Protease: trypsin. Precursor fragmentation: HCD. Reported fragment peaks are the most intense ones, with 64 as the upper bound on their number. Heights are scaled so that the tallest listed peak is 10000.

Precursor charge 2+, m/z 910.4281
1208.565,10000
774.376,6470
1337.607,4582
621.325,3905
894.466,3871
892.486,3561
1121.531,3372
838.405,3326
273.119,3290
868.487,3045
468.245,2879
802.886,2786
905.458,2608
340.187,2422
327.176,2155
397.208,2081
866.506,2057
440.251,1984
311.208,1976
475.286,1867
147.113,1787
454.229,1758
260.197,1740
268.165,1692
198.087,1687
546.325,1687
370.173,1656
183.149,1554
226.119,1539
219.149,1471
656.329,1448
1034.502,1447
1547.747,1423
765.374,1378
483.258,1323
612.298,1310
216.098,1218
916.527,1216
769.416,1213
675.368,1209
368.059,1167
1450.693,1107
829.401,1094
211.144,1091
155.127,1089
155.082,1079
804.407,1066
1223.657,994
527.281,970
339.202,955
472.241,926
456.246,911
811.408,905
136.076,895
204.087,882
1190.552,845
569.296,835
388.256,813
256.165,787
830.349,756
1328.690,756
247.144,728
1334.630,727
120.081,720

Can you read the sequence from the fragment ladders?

Precursor m/z = 910.4281, charge = 2+, neutral mass = 1818.842 Da.

y series, read from the C-terminus, starting from water plus a proton (19.018):
y1 147.113: +128.095 = K
y2 260.197: +113.084 = L/I
y3 388.256: +128.059 = Q
y4 475.286: +87.030 = S
y5 546.325: +71.039 = A
y6 675.368: +129.043 = E
y7 804.407: +129.039 = E
y8 905.458: +101.051 = T
y9 1034.502: +129.044 = E
y10 1121.531: +87.029 = S
y11 1208.565: +87.034 = S
y12 1337.607: +129.042 = E
y13 1450.693: +113.086 = L/I
y14 1547.747: +97.054 = P
How far from the last y ion to MH+? 272.10 = residues left unassigned

Series: b; read from: N-terminus; start: a proton (1.007):
b2 216.098: +215.091 = perhaps N + T, or Q + S (order unknown)
b3 273.119: +57.021 = G
b4 370.173: +97.054 = P
b5 483.258: +113.085 = L/I
b6 612.298: +129.040 = E

Sequence with mass gaps: <gap 215.091>GPLESSETEEASQLK. Leu and Ile weigh the same, so both are written L.

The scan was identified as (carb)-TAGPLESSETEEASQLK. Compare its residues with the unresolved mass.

215.091 Da is (carb)-TA, whose residues add up to 215.091.
Whole peptide: calculated 1818.848 Da, measured 1818.842.

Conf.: 99%
Peak identities:
m/z 147.11: y1
m/z 260.20: y2
m/z 388.26: y3
m/z 475.29: y4
m/z 546.33: y5
m/z 675.37: y6
m/z 804.41: y7
m/z 905.46: y8
m/z 1034.50: y9
m/z 1121.53: y10
m/z 1208.57: y11
m/z 1337.61: y12
m/z 1450.69: y13
m/z 1547.75: y14
m/z 774.38: y14²⁺
m/z 802.89: y15²⁺
m/z 838.41: y16²⁺
m/z 216.10: b2
m/z 273.12: b3
m/z 370.17: b4
m/z 483.26: b5
m/z 612.30: b6
m/z 1190.55: y11-H2O
m/z 765.37: y14-H2O²⁺
m/z 829.40: y16-H2O²⁺
m/z 198.09: b2-H2O
m/z 155.08: int GP
m/z 183.15: int PL-CO
m/z 211.14: int PL
m/z 226.12: int AGP
m/z 268.17: int GPL
m/z 339.20: int AGPL
m/z 340.19: int PLE
m/z 397.21: int GPLE